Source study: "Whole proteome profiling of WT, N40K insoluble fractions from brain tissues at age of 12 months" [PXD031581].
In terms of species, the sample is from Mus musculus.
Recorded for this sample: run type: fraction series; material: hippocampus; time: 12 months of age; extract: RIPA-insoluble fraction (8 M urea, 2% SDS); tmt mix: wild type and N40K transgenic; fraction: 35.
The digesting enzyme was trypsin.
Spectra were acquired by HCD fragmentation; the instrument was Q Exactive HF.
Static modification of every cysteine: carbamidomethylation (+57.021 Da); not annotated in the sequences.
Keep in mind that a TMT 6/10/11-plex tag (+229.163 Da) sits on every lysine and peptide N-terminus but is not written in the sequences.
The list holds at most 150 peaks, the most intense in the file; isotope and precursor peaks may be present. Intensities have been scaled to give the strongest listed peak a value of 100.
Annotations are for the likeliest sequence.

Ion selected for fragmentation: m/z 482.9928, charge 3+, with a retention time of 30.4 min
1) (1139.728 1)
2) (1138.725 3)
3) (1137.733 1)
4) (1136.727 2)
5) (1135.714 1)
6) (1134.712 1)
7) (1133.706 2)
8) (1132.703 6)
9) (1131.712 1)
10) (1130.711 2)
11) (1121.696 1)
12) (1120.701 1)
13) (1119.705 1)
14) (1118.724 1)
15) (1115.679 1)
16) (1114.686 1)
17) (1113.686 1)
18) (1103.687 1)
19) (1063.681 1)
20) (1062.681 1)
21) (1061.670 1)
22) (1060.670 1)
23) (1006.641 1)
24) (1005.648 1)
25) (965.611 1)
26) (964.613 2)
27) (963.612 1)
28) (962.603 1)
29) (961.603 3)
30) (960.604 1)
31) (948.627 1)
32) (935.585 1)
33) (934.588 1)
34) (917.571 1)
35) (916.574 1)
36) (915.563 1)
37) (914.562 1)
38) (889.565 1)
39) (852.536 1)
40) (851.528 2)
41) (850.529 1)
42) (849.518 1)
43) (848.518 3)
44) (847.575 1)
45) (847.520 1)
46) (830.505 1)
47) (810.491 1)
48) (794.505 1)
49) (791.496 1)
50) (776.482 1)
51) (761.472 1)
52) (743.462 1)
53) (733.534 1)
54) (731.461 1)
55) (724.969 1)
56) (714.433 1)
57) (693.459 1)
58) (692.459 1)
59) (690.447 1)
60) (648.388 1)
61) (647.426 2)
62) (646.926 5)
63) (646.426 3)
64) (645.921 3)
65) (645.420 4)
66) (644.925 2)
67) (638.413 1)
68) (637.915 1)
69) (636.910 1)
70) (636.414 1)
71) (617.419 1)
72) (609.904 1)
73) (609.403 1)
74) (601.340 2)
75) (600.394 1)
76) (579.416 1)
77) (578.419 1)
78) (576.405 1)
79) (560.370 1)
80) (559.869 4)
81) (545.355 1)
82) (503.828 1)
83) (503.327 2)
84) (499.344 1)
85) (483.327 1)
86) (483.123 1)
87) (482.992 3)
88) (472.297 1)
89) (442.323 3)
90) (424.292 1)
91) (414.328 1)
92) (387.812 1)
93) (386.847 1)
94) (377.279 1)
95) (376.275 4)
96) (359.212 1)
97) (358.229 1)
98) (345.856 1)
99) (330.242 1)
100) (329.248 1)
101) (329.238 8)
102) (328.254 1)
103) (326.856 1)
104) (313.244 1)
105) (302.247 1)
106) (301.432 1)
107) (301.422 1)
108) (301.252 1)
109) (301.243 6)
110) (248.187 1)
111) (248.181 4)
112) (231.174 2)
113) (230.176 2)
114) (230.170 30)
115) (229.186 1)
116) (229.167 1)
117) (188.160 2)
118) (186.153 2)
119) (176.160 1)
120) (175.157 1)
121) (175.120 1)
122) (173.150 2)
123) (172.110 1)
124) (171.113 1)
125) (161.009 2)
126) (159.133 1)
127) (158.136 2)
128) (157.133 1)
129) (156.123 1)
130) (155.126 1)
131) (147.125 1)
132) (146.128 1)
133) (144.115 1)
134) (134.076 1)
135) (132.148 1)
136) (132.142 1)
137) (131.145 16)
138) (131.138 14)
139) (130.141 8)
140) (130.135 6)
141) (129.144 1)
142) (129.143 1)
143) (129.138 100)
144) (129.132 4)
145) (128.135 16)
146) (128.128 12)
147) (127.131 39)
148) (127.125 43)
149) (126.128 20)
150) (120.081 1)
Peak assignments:
m/z 376.275: y1+
m/z 733.534: y2+
m/z 847.575: y3+
m/z 424.292: y3++
m/z 948.627: y4+
m/z 1005.648: y5+
m/z 503.327: y5++
m/z 1118.724: y6+
m/z 559.869: y6++
m/z 329.238: b1+
m/z 442.323: b2+
m/z 499.344: b3+
m/z 600.394: b4+
m/z 714.433: b5+
m/z 301.243: a1+
m/z 414.328: a2+
m/z 482.992: prec+++
m/z 230.170: cleaved tag
m/z 126.128: reporter
m/z 127.125: reporter
m/z 127.131: reporter
m/z 128.128: reporter
m/z 128.135: reporter
m/z 129.132: reporter
m/z 129.138: reporter
m/z 129.143: reporter
m/z 129.144: reporter
m/z 130.135: reporter
m/z 130.141: reporter
m/z 131.138: reporter
m/z 131.145: reporter
m/z 132.142: reporter isotope
m/z 132.148: reporter isotope
m/z 231.174: cleaved tag isotope
m/z 330.242: b1+ isotope
m/z 377.279: y1+ isotope
m/z 483.327: prec+++ isotope
m/z 503.828: y5++ isotope
m/z 560.370: y6++ isotope
Putative IDs:
#1 VIGTNKK, probability 0.99
Modified residues: only the fixed ones
Monoisotopic mass: 1445.9538 Da
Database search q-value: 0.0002
Neutral mass: 1445.957 Da
Order taken from the database: none